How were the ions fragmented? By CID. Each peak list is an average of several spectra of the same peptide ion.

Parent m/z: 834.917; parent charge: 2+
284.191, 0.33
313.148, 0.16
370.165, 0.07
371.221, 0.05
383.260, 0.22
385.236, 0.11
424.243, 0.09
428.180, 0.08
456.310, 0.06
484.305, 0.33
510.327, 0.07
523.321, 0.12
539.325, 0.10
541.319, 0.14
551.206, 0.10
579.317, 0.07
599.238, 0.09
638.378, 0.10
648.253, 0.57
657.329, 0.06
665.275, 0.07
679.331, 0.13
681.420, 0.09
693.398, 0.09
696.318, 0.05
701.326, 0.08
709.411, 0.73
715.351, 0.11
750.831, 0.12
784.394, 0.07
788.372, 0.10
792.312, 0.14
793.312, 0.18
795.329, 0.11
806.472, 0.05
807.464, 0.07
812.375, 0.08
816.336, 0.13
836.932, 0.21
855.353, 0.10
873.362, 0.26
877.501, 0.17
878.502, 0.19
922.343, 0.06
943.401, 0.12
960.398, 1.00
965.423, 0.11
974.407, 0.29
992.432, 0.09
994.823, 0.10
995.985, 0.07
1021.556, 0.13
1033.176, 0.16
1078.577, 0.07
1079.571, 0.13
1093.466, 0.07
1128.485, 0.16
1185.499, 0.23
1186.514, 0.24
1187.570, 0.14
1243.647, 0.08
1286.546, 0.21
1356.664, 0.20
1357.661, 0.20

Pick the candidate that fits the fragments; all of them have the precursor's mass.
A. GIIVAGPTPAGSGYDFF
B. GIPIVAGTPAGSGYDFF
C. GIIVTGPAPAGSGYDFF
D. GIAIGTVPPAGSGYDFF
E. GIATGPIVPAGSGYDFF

Answer: C
Compare the matched b and y ions: 14 for A, 11 for B, 19 for C, 11 for D and 11 for E.

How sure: firm, 99%
Interpreted peaks: y9 (960.398), b8 (709.411), y5 (648.253), b3 (284.191), b5 (484.305), y12 13C (1186.514), y12 (1185.499), b4 (383.260), y13 (1286.546), b15 13C (1357.661), b15 (1356.664), b10 13C (878.502), b10 (877.501), y11 (1128.485), y2 (313.148), y7 (792.312), b6 (541.319), b12 (1021.556), b6-H2O (523.321), b7 (638.378), a8 (681.420), y3 (428.180), internal PAGSG (370.165), b13 (1078.577), a5 (456.310), internal IVTG (371.221), b9 (806.472)